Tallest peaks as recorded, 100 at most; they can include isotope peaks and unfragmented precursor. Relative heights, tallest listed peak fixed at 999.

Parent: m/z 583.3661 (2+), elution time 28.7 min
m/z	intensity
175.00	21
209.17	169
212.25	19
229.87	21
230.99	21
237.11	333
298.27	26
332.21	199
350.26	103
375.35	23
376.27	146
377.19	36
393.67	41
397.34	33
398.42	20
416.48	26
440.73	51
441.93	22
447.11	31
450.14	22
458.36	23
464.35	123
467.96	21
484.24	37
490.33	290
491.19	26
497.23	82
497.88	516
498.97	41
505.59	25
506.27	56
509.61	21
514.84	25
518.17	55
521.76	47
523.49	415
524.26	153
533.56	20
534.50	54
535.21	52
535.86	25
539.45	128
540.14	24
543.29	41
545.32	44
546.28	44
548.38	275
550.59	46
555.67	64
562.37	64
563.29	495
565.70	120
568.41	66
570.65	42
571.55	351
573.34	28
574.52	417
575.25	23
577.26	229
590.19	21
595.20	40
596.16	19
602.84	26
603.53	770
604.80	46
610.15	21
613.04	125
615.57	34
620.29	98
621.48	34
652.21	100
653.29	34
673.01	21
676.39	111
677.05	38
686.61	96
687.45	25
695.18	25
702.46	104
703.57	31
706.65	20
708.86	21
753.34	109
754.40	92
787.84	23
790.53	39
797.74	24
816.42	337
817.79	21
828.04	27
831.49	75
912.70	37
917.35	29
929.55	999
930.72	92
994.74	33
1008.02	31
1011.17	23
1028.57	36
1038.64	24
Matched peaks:
y(6): 929.55
y(3): 603.53
b(5): 563.29
prec-18(2+): 574.52
y(5): 816.42
b(2): 237.11
y(2): 490.33
b(3)-18: 332.21
a(2): 209.17
y(1): 376.27
b(4): 464.35
b(6): 676.39
y(4): 702.46
b(3): 350.26
y(6) 13C: 930.72
b(5)-18: 545.32
b(7): 790.53
y(7): 1028.57
y(1) 13C: 377.19
y(4) 13C: 703.57
y(2) 13C: 491.19
Best match: HVLNVLNK(tmt)
Match probability: 0.99
Elemental formula: C50[13C]4H93N14[15N]O13 | Theoretical neutral mass: 1164.7182 Da | Cleavages seen: 7 of 7 | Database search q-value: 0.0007 | Observed mass: 1164.718 Da

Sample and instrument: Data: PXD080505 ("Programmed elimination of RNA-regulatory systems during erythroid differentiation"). The study's record names Homo sapiens and Mus musculus. The study asks how the CTLH (GID) ubiquitin ligase complex, directed by YPEL5, eliminates RNA-regulatory proteins during late erythropoiesis. These runs are the 12 basic reversed-phase fractions of one TMT-multiplexed proteomics experiment on sorted blood reticulocytes, apparently comparing mice deficient in UBE2H or MAEA (CTLH pathway components) with controls. Cleavage enzyme: trypsin. How were the ions fragmented? By CID. Fragment tolerance: 0.5 m/z.